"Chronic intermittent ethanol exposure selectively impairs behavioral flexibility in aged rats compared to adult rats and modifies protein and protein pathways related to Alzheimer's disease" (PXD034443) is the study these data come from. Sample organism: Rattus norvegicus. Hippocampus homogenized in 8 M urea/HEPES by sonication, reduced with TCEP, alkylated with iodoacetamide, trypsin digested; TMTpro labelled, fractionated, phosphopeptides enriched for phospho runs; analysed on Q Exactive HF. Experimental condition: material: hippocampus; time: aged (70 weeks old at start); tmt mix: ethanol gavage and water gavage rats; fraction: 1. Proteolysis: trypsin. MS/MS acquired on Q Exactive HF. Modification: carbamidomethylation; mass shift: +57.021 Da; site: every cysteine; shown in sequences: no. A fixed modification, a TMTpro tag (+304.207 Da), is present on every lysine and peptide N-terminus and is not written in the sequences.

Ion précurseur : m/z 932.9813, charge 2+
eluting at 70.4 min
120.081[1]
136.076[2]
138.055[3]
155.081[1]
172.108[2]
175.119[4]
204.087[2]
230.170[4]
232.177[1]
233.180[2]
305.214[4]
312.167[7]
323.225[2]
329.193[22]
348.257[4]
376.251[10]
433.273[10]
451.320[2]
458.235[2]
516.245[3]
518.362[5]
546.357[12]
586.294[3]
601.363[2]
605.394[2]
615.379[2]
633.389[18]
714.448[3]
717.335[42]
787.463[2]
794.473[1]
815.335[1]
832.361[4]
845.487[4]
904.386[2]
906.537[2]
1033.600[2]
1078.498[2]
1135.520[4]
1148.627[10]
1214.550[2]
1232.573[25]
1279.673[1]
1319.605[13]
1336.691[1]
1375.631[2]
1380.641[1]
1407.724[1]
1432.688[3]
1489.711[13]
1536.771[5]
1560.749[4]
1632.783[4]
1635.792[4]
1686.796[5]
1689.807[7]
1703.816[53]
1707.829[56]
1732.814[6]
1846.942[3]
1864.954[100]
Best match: AGLSPGFVDMGAEPGR
Match confidence: very strong, 99%
Mods: only the fixed ones
Elemental formula: C75[13C]7H130N20[15N]2O25S
Calculated monoisotopic mass: 1863.9474 Da
Error: +0.4 ppm
Cleavages seen: 13 of 15
Protein: 1-acylglycerol-3-phosphate O-acyltransferase 7 (Lysophosphatidic acid acyltransferase, eta) (Predicted) (Lpcat4, A6HP43)
Observed mass: 1863.948 Da
Residues whose order the peaks leave open: F7-V8, P14-G15
Peak assignments: precursor+ at 1864.954, y7+ at 717.335, y12+ at 1232.573, y3+ at 329.193, b4+ at 633.389, y15+ at 1489.711, y13+ at 1319.605, b3+ at 546.357, b1+ at 376.251, b9+ at 1148.627, b2+ at 433.273, y3-NH3+ at 312.167, a3+ at 518.362, b13+ at 1536.771, intact tag at 305.214, y1+ at 175.119, y8+ at 832.361, a1+ at 348.257, y11+ at 1135.520, y14+ at 1432.688, y6+ at 586.294, int. PGFVD at 516.245, b8+ at 1033.600, a4+ at 605.394, b6+ at 787.463, b4-H2O+ at 615.379, y10+ at 1078.498, y4+ at 458.235, b12+ at 1407.724, b11+ at 1336.691, y8-NH3+ at 815.335, int. PG at 155.081, b10+ at 1279.673, Imm-F at 120.081